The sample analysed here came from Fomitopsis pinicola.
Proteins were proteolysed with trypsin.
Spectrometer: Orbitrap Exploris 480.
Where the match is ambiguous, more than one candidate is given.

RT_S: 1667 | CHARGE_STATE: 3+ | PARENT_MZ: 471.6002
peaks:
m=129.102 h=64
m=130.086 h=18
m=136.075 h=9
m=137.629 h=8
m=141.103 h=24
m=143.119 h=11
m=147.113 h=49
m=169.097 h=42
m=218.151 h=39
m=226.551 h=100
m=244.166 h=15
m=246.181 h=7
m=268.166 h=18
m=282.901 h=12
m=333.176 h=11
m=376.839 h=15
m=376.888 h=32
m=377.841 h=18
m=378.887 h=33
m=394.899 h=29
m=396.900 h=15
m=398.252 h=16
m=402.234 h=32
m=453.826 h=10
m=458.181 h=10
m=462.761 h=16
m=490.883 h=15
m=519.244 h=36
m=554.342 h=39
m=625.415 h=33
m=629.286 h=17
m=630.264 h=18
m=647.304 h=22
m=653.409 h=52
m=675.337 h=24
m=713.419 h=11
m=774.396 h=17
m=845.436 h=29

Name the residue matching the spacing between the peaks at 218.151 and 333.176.
Gap of 115.025 observed, consistent with residue mass 115.027 for aspartate (D).

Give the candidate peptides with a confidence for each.
RLQVGVIQGEDAK
How sure: very high

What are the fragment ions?
y1-18 = 129.102, b6 = 653.409, y1 = 147.113, b5 = 554.342, y2 = 218.151, y5 = 519.244, a6 = 625.415, y6 = 647.304, y1-17 = 130.086, y6-18 = 629.286, b3 = 398.252, y3 = 333.176

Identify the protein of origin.
Cytochrome b5 heme-binding domain-containing protein (FOMPIDRAFT_1138891, S8ERQ4, Fomitopsis schrenkii), residues 78 to 90.

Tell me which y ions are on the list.
y1, y2, y3, y5 and y6.

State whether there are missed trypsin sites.
1, namely after R1.